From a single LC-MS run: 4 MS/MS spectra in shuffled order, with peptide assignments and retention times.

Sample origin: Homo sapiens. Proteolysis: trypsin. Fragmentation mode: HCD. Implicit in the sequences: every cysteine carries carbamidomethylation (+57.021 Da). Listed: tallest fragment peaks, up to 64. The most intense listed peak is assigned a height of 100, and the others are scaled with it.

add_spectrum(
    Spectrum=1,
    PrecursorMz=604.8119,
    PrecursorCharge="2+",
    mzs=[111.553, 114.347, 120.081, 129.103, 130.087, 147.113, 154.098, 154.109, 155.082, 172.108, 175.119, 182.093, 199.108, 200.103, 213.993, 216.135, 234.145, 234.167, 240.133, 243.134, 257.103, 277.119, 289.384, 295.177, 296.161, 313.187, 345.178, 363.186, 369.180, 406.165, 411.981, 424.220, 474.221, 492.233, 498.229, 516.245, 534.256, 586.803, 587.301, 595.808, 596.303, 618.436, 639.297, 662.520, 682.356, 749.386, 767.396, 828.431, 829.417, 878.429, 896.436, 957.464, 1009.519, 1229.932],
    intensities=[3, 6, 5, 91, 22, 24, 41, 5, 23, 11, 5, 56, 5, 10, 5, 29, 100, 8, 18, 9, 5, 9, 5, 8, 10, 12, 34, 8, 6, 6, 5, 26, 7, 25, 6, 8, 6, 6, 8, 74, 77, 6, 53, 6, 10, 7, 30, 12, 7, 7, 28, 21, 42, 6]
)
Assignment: QALEKFEESK (very strong)
Peaks accounted for: 120.08 is F immonium | 129.10 is y1-H2O | 130.09 is y1-NH3 | 147.11 is y1 | 172.11 is a2 | 182.09 is b2-H2O | 200.10 is b2 | 216.14 is y2-H2O | 234.15 is y2 | 243.13 is LE internal | 277.12 is FE internal | 295.18 is b3-H2O | 296.16 is b3-NH3 | 313.19 is b3 | 345.18 is y3-H2O | 363.19 is y3 | 424.22 is b4-H2O | 474.22 is y4-H2O | 492.23 is y4 | 534.26 is EKFE internal | 595.81 is precursor-H2O 2+ | 596.30 is precursor-NH3 2+ | 639.30 is y5 | 749.39 is y6-H2O | 767.40 is y6 | 828.43 is b7-H2O | 829.42 is b7-NH3 | 878.43 is y7-H2O | 896.44 is y7 | 957.46 is b8-H2O | 1009.52 is y8
RT: 29.4 min

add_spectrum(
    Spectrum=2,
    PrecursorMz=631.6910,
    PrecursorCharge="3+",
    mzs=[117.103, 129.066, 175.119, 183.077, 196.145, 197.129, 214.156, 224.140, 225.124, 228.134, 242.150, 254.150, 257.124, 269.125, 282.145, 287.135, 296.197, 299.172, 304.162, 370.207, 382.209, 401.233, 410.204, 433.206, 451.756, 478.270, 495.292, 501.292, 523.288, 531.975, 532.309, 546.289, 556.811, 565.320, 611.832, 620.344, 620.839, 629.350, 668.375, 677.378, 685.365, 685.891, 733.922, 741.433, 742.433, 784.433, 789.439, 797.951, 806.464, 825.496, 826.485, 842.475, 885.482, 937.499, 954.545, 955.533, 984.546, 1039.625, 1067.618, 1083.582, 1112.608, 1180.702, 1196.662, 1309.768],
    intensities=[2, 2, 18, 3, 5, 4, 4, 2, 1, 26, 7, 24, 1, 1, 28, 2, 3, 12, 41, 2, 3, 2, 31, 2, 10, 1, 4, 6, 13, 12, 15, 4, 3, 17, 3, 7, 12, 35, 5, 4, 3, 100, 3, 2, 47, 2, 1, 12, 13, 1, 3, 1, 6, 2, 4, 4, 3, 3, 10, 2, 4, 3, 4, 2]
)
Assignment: (-17.03)-QAVQILQQVTVRLEER (very strong)
Peaks accounted for: 175.12 is y1 | 183.08 is b2 | 214.16 is QI-CO internal | 228.13 is VQ internal | 242.15 is QI internal | 254.15 is a3 | 257.12 is QQ internal | 282.15 is b3 | 287.14 is y2-NH3 | 299.17 is AVQ internal | 304.16 is y2 | 370.21 is LQQ internal | 382.21 is a4 | 401.23 is y6 2+ | 410.20 is b4 | 433.21 is y3 | 451.76 is y7 2+ | 495.29 is a5 | 501.29 is y8 2+ | 523.29 is b5 | 546.29 is y4 | 556.81 is y9-NH3 2+ | 565.32 is y9 2+ | 620.34 is y10-H2O 2+ | 620.84 is y10-NH3 2+ | 629.35 is y10 2+ | 677.38 is y11-NH3 2+ | 685.37 is y5-NH3 | 685.89 is y11 2+ | 733.92 is y12-NH3 2+ | 742.43 is y12 2+ | 784.43 is y6-NH3 | 797.95 is y13-NH3 2+ | 806.46 is y13 2+ | 885.48 is y7-NH3 | 984.55 is y8-NH3 | 1112.61 is y9-NH3
RT: 59.1 min

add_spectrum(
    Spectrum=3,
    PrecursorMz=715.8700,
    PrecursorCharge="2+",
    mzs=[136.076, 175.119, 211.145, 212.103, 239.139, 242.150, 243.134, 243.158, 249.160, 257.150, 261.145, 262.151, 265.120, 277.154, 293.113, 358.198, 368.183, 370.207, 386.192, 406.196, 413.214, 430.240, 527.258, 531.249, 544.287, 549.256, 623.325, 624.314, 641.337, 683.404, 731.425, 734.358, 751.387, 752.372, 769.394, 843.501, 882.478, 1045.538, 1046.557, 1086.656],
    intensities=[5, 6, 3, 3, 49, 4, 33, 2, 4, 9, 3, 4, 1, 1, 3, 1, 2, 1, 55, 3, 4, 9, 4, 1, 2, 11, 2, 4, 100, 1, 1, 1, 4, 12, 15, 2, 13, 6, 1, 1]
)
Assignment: (+42.01)-TIEYLQPNPASR (very strong)
Peaks accounted for: 136.08 is Y immonium | 175.12 is y1 | 212.10 is PN internal | 239.14 is b2-H2O | 242.15 is LQ internal | 243.13 is IE internal | 249.16 is YL-CO internal | 257.15 is b2 | 262.15 is y2 | 265.12 is EY-CO internal | 277.15 is YL internal | 293.11 is EY internal | 358.20 is a3 | 368.18 is b3-H2O | 386.19 is b3 | 406.20 is IEY internal | 413.21 is y4-NH3 | 430.24 is y4 | 527.26 is y5-NH3 | 531.25 is b4-H2O | 544.29 is y5 | 549.26 is b4 | 623.33 is y6-H2O | 624.31 is y6-NH3 | 641.34 is y6 | 751.39 is y7-H2O | 752.37 is y7-NH3 | 769.39 is y7 | 882.48 is y8 | 1045.54 is y9
RT: 42.8 min

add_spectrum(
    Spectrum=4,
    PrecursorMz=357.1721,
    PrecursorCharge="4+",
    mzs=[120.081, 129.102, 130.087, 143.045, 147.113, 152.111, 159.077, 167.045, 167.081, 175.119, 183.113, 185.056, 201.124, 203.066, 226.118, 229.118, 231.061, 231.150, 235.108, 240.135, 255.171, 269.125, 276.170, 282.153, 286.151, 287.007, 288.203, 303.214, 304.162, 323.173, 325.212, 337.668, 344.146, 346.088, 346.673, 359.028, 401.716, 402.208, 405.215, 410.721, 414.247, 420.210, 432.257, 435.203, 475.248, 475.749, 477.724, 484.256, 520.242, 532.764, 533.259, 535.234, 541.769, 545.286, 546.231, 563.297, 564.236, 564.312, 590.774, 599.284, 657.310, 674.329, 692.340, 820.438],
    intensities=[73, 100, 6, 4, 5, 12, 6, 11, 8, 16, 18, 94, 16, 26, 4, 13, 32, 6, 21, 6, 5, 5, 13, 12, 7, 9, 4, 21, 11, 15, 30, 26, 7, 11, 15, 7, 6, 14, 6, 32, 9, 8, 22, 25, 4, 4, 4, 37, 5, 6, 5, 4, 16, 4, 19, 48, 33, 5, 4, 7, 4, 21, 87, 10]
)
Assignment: LDDDFKEMERK (very strong)
Peaks accounted for: 120.08 is F immonium | 129.10 is y1-H2O | 130.09 is y1-NH3 | 147.11 is y1 | 152.11 is y2 2+ | 201.12 is a2 | 203.07 is DD-CO internal | 229.12 is b2 | 231.06 is DD internal | 276.17 is FK internal | 282.15 is y4 2+ | 286.15 is ER internal | 303.21 is y2 | 323.17 is y7 3+ | 337.67 is y5-H2O 2+ | 344.15 is b3 | 346.09 is DDD internal | 346.67 is y5 2+ | 401.72 is y6-H2O 2+ | 402.21 is y6-NH3 2+ | 405.22 is FKE internal | 410.72 is y6 2+ | 414.25 is y3-H2O | 432.26 is y3 | 475.25 is y7-H2O 2+ | 475.75 is y7-H2O 2+ iso1 | 484.26 is y7 2+ | 520.24 is DFKE internal | 532.76 is y8-H2O 2+ | 533.26 is y8-NH3 2+ | 541.77 is y8 2+ | 545.29 is y4-H2O | 546.23 is EMER internal | 563.30 is y4 | 590.77 is y9-NH3 2+ | 599.28 is y9 2+ | 674.33 is y5-H2O | 692.34 is y5 | 820.44 is y6
RT: 31.7 min